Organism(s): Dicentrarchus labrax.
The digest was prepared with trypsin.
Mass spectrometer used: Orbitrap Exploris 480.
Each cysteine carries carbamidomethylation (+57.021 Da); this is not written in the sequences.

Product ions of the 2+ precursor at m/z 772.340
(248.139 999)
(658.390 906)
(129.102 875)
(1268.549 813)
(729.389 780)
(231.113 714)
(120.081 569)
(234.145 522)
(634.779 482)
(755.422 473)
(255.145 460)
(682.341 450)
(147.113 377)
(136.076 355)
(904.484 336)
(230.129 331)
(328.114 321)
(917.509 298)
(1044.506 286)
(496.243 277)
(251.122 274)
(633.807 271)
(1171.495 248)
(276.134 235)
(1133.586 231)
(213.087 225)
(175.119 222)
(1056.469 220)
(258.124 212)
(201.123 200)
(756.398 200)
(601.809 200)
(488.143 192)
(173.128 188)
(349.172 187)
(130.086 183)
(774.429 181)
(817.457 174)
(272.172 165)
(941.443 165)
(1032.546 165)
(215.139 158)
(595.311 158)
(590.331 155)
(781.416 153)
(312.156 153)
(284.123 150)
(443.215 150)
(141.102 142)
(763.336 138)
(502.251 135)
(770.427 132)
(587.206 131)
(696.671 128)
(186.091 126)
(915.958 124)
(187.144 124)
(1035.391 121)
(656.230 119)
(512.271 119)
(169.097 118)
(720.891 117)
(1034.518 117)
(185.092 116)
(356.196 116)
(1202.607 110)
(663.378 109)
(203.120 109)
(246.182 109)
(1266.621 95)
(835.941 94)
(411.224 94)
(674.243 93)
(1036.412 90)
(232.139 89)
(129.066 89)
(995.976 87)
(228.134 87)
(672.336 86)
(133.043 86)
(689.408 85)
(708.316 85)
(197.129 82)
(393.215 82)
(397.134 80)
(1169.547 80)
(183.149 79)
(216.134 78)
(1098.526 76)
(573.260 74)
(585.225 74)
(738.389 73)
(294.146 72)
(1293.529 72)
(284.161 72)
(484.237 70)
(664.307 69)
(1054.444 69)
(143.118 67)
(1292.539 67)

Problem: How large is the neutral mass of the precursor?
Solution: 1542.665 Da, where the mass equals 2 times (m/z − 1.00728).

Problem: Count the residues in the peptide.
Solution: A total of 13 residues.

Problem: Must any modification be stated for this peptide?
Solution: Modifications to report: none.

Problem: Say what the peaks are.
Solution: 147.113: y1, 234.145: y2, 349.172: y3, 496.243: y4, 595.311: y5, 682.341: y6, 781.416: y7, 941.443: y8, 1056.469: y9, 1171.495: y10, 1268.549: y11, 634.779: y11^2+, 708.316: y12^2+, 276.134: b2, 129.102: y1-H2O, 130.086: y1-NH3, 216.134: y2-H2O, 258.124: b2-H2O, 585.225: b5-H2O, 1292.539: b11-H2O, 1293.529: b11-NH3, 248.139: a2, 763.336: precursor-H2O^2+, 328.114: internal PDD, 488.143: internal PDDC, 674.243: internal PDDCVS, 120.081: immonium F, 133.043: immonium C(cam)

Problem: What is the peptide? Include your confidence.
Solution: QFPDDCVSVFDSK
Posterior probability: 99%

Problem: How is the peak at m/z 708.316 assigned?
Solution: The peak at m/z 708.316 is the ion y12^2+, which here means the last 12 residues (FPDDCVSVFDSK), charge 2+.